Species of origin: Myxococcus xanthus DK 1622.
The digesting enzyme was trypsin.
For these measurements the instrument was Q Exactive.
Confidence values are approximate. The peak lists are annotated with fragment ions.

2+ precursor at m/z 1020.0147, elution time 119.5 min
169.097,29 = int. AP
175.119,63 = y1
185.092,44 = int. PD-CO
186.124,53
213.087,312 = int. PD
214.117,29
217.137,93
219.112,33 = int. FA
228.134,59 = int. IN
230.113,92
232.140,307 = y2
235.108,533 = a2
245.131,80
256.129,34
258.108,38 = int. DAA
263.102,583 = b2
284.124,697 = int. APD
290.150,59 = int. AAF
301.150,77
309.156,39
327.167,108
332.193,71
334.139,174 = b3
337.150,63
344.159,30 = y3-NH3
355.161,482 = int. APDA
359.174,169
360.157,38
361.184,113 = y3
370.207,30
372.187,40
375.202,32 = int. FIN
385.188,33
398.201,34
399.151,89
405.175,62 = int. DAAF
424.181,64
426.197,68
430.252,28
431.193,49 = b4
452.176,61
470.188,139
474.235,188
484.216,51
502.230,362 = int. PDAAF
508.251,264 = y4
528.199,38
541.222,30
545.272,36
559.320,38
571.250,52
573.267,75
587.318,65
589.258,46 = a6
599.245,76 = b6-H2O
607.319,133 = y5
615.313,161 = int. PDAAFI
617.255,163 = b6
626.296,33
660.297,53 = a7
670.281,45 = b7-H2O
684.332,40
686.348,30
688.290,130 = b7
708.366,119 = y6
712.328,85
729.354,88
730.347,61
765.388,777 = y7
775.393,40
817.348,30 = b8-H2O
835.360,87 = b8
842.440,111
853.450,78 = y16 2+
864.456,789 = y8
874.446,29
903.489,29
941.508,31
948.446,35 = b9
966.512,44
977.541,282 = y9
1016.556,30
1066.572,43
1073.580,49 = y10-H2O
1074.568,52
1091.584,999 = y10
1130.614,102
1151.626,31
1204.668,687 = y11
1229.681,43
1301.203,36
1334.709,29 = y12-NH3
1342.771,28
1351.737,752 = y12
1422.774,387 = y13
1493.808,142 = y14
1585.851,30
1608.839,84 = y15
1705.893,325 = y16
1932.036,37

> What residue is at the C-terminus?
R (arginine).

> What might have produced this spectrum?
DFAPDAAFINIVGTVFEGR [99%]

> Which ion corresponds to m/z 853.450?
m/z 853.450 corresponds to y16 2+, i.e. the last 16 residues (PDAAFINIVGTVFEGR), charge 2+.

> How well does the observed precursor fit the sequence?
Expected m/z 1020.0153; deviation -0.6 ppm.

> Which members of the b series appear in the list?
b2, b3, b4, b6, b7, b8 and b9.

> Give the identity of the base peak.
m/z 1091.584 is y10: the last 10 residues (NIVGTVFEGR), charge 1+.